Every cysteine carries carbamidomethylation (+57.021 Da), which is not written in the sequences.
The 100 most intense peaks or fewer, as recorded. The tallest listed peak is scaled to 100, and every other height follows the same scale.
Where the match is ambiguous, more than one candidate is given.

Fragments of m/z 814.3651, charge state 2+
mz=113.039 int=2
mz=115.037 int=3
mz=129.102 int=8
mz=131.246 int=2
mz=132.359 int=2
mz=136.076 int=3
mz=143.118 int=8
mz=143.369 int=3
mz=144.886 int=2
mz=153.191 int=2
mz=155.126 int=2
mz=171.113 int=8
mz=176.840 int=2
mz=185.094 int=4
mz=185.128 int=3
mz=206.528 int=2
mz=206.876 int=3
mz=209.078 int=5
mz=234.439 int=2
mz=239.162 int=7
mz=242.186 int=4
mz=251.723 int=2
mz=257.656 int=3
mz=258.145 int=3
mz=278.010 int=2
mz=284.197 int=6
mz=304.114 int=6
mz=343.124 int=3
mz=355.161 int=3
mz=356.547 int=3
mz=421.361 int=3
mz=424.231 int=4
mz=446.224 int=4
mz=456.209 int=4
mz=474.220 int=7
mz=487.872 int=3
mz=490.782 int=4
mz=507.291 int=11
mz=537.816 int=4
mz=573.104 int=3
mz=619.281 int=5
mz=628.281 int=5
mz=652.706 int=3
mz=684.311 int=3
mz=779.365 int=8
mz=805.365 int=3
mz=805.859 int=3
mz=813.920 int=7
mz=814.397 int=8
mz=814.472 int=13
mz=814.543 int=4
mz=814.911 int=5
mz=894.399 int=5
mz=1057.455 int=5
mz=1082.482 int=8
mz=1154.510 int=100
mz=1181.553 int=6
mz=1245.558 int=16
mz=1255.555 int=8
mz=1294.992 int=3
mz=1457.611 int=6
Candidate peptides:
1) GLSDTPYDSSASYEK(+8.01) (high, 99%)
Molecular formula: C63[13C]6H102N14[15N]2O29
Explained intensity: 52%
Bonds covered: 8 of 14
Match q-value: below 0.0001
Protein's organism: Homo sapiens
Identified fragments: 155.126 y1, 779.365 y7, 894.399 y8, 1057.455 y9, 1154.510 y10, 1255.555 y11, 628.281 y11²⁺, 1457.611 y13, 171.113 b2, 258.145 b3, 474.220 b5, 619.281 y11-H2O²⁺, 355.161 b4-H2O, 456.209 b5-H2O, 143.118 a2, 446.224 a5, 805.365 prec-H2O²⁺, 805.859 prec-NH3²⁺, 304.114 SDT internal, 136.076 Imm-Y

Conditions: Sample: Homo sapiens. Sample details: strain: Jurkat T cells with heavy-labelled Raji B cells; material: PD-1-OST affinity-purified complexes from cell lysate; extract: Strep-Tactin affinity purification. Enzyme used for proteolysis: trypsin. Which instrument? Orbitrap Fusion Lumos. Fragments with a clear isotope pattern were recalculated as singly charged ions.